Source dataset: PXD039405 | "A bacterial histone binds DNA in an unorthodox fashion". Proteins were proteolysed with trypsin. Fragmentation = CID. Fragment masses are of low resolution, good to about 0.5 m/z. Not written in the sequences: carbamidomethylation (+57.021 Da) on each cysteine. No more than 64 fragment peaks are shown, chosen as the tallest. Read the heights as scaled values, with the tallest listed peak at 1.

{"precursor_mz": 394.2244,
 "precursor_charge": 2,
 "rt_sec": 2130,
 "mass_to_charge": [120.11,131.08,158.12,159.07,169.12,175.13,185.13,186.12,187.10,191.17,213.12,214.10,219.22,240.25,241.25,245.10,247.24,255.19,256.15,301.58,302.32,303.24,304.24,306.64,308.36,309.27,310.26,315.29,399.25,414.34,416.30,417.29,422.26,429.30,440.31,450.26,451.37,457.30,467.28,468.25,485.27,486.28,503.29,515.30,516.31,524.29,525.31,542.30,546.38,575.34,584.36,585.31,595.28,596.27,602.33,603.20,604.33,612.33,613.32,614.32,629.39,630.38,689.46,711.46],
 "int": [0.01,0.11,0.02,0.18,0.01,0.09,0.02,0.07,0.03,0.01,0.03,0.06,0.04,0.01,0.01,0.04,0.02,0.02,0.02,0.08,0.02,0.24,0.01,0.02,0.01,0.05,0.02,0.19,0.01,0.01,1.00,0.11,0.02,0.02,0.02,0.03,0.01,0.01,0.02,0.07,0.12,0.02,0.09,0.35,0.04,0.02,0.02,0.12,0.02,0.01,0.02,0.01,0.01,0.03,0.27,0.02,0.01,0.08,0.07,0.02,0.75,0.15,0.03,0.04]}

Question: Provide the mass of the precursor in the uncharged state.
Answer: 786.434 Da, where the mass equals 2 times (m/z − 1.00728).

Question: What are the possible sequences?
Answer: SANVLQR (0.99)

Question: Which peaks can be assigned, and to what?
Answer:
175.13 y1
303.24 y2
416.30 y3
515.30 y4
629.39 y5
315.29 y5^2+
159.07 b2
485.27 b5
613.32 b6
612.33 y5-17
255.19 b3-18
467.28 b5-18
468.25 b5-17
596.27 b6-17
131.08 a2
245.10 a3
417.29 y3 13C
486.28 b5 13C
516.31 y4 13C
614.32 b6 13C
630.38 y5 13C

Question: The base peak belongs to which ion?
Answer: m/z 416.30 is assigned as y3, that is, the last 3 residues (LQR), charge 1+.

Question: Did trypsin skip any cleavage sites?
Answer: None.